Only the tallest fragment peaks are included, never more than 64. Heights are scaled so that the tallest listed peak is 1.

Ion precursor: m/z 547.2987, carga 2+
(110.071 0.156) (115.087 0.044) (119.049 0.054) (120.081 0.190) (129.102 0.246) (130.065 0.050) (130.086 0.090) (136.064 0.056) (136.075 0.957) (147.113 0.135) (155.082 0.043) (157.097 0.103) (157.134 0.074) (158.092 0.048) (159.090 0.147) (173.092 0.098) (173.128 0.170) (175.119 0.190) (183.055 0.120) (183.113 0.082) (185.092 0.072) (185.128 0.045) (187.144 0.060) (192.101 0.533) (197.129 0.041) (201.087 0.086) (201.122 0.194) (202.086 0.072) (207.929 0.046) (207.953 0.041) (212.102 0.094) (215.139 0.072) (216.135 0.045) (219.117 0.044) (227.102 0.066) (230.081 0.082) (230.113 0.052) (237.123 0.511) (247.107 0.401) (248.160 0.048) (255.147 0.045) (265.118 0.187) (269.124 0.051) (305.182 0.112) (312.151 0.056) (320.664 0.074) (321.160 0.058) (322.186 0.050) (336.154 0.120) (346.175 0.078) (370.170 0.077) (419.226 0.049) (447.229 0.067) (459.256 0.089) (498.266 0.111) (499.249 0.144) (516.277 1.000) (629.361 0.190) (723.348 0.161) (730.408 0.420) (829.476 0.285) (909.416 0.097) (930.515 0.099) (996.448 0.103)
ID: YTVTLPNGTK
Match confidence: 0.99
Calculated monoisotopic mass: 1092.5815 Da
Intensity explained: 62%
Residues whose order the peaks leave open: Y1-T2
Peak labels: 129.102: y1-H2O | 130.086: y1-NH3 | 136.075: Imm-Y | 147.113: y1 | 173.128: internal-TV-CO | 183.113: internal-TV-H2O | 187.144: internal-TL-CO | 197.129: internal-TL-H2O | 201.122: internal-TV | 212.102: internal-PN | 215.139: internal-TL | 237.123: a2 | 247.107: b2-H2O | 248.160: y2 | 265.118: b2 | 269.124: internal-PNG | 305.182: y3 | 346.175: b3-H2O | 370.170: internal-PNGT | 419.226: y4 | 498.266: y5-H2O | 499.249: y5-NH3 | 516.277: y5 | 629.361: y6 | 730.408: y7 | 829.476: y8

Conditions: For digestion, trypsin was used. Precursors were fragmented using HCD; instrument: Q Exactive.